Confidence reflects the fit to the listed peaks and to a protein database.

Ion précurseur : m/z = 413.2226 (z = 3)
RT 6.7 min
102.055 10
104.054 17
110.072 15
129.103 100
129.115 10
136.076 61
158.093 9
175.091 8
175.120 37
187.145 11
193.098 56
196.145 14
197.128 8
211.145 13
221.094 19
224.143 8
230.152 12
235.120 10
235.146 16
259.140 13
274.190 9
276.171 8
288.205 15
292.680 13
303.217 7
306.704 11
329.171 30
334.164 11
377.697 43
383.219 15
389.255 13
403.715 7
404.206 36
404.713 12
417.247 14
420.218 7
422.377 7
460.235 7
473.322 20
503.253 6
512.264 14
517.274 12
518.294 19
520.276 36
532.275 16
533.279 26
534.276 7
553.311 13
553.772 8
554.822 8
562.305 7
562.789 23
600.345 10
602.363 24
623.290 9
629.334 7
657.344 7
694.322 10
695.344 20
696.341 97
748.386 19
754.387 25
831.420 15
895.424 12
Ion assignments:
- y1 +R, 175.12
- y2 +T, 276.17
- y3 +L, 389.26
- y4 +E, 518.29
- y6 +TE, 748.39
- y7 +M(+15.99), 895.42
- y8 2+ +K, 512.26
- y9 2+ +T, 562.79
- b9 2+, 532.28
- y1-NH3, 158.09
- y2-NH3, 259.14
- y5-H2O, 629.33
- y8-H2O 2+, 503.25
- y9-H2O 2+, 553.77
- b2-H2O, 197.13
- a2, 187.15
- Imm-E, 102.06
- Imm-M, 104.05
- Imm-R, 129.12
Proposed peptide: LTKM(+15.99)TEELTR
P(correct): 99%
Modifications: oxidation on M4 | Formula: C51H92N14O19S | Calculated mass: 1236.6384 Da | Precursor error: +6.1 ppm | Matched intensity: 22% | Bonds covered: 8 of 9 | Order not shown by the fragments: T5-E6

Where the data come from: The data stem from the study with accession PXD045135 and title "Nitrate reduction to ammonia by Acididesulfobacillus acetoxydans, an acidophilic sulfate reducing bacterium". Sample source (organism): Acididesulfobacillus acetoxydans. Recorded for this sample: strain: DSM 29876; material: cells; medium: anoxic basal medium with glycerol and yeast extract; time: mid-exponential phase; treatment: sulfate as electron acceptor (20 mM sulfate). The proteins underwent trypsin digestion. Run on Orbitrap Exploris 480, fragmented with HCD.